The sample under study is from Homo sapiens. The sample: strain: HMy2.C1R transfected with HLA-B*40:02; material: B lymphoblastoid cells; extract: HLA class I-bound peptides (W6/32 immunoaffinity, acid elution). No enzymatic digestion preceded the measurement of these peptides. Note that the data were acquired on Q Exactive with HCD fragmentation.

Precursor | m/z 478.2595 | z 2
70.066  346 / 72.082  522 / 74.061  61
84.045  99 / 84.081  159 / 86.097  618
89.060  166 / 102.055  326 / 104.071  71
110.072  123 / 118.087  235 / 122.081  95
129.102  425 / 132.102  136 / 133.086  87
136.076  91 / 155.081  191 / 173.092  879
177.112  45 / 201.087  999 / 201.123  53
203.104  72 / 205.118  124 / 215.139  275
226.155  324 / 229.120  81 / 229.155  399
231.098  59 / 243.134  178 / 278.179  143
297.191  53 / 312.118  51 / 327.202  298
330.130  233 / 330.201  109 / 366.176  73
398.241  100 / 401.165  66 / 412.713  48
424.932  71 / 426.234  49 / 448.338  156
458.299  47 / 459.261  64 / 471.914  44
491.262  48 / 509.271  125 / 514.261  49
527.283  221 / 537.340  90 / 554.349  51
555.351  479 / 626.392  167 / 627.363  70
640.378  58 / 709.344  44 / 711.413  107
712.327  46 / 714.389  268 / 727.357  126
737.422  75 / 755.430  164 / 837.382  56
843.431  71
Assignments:
| m/z | ion |
|---|---|
| 70.07 | P immonium |
| 74.06 | T immonium |
| 84.05 | E-H2O immonium |
| 84.08 | K-NH3 immonium |
| 86.10 | L/I immonium |
| 102.06 | E immonium |
| 132.10 | y1 |
| 173.09 | a2 |
| 201.09 | b2 |
| 226.16 | PK internal |
| 229.16 | y2 |
| 278.18 | y5^2 |
| 297.19 | APK internal |
| 312.12 | b3-H2O |
| 327.20 | PKT internal |
| 330.13 | b3 |
| 330.20 | y3 |
| 398.24 | APKT internal |
| 401.17 | b4 |
| 412.71 | b8^2 |
| 426.23 | EAPK internal |
| 458.30 | y4 |
| 537.34 | y5-H2O |
| 555.35 | y5 |
| 626.39 | y6 |
| 727.36 | b7 |
| 737.42 | y7-H2O |
| 755.43 | y7 |
Assignment: AEEAPKTPL
Posterior probability: 99%
Also possible: none
Modified residues: none
Molecular formula: C42H70N10O15
Protein match: Calcium-transporting ATPase type 2C member 1 (ATP2C1, P98194)
Residues: 250-258
Species: Homo sapiens
Precursor neutral mass: 954.504 Da